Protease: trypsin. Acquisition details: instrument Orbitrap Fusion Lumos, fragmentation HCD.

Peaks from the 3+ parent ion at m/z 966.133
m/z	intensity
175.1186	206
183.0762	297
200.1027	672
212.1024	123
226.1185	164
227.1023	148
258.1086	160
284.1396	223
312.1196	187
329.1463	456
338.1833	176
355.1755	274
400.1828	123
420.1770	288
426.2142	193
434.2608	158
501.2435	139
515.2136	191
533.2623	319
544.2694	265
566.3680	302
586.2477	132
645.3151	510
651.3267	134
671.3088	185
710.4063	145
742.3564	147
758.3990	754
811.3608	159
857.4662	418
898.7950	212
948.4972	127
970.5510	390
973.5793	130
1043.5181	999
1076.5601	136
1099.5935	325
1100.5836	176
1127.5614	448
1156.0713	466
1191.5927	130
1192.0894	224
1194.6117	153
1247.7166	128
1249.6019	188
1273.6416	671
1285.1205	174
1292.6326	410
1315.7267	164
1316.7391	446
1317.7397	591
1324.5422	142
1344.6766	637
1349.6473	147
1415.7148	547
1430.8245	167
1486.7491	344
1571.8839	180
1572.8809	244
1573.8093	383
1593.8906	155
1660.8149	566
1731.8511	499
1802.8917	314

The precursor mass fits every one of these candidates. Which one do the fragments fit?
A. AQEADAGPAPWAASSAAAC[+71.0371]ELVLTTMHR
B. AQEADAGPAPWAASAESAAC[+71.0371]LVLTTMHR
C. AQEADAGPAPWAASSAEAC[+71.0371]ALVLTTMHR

The answer is A, AQEADAGPAPWAASSAAAC[+71.0371]ELVLTTMHR.

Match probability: 90%
Explained peaks: y1 at 175.12 | b2-17 at 183.08 | b2 at 200.10 | AGP internal at 226.12 | QE internal at 258.11 | PW internal at 284.14 | b3-17 at 312.12 | b3 at 329.15 | APW internal at 355.18 | b4 at 400.18 | APWA internal at 426.21 | b5 at 515.21 | y4 at 544.27 | b6 at 586.25 | y5 at 645.32 | y6 at 758.40 | b9 at 811.36 | y7 at 857.47 | y8 at 970.55 | y19^2 at 1043.52 | y9 at 1099.59 | y21^2 at 1127.56 | y22^2 at 1156.07 | y23^2 at 1191.59 | y23^2 iso1 at 1192.09 | y10 at 1273.64 | y11 at 1344.68 | y12 at 1415.71 | y13 at 1486.75 | y15 at 1660.81 | y16 at 1731.85 | y17 at 1802.89